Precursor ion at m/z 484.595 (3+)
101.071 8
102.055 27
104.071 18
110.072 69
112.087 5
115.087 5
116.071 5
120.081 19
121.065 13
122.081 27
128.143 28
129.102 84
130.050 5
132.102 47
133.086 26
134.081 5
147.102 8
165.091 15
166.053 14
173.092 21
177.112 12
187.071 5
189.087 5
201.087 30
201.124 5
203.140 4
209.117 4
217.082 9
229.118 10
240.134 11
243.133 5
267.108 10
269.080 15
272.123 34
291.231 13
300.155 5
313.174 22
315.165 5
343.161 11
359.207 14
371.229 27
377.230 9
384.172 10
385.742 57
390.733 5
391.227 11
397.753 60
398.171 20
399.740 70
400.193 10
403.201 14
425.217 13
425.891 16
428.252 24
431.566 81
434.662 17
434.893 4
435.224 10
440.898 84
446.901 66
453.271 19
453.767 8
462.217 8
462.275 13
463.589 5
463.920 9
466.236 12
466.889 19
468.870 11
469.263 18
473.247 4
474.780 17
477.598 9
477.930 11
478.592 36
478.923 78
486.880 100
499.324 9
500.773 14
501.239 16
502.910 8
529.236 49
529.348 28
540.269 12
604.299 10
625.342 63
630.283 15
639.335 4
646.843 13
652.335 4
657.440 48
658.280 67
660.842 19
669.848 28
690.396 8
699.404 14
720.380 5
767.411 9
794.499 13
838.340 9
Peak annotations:
101.071: Imm-Q
102.055: Imm-E
110.072: Imm-H
112.087: Imm-R-NH3
132.102: y1+
397.753: y6++
398.171: b6++
400.193: b3+
453.271: y7-H2O++
462.217: b7++
462.275: y7++
478.592: p-H2O+++
478.923: p-NH3+++
501.239: a4+
529.236: b4+
529.348: y4+
540.269: b8++
604.299: b9++
630.283: a5+
639.335: y10-H2O++
657.440: y5+
658.280: b5+
660.842: b10++
794.499: y6+
Interpretation: RENEEHKRQLL
P(correct): 0.99
Modifications: none
Intensity explained: 32%
Bonds covered: 8 of 10
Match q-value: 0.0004
Source protein: TRAF2 and NCK-interacting protein kinase (TNIK, Q9UKE5)
Position in protein: 378-388
Taxon: Homo sapiens
Precursor neutral mass: 1450.763 Da
Order taken from the database: R1-N3

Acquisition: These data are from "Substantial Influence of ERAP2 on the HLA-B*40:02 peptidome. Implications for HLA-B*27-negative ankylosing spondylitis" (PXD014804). The sample was sourced from Homo sapiens. Experimental condition: strain: HMy2.C1R transfected with HLA-B*40:02; material: B lymphoblastoid cells; extract: HLA class I-bound peptides (W6/32 immunoaffinity, acid elution). Digestion protocol: none (no protease). Fragmentation was carried out by HCD, with Q Exactive as the instrument.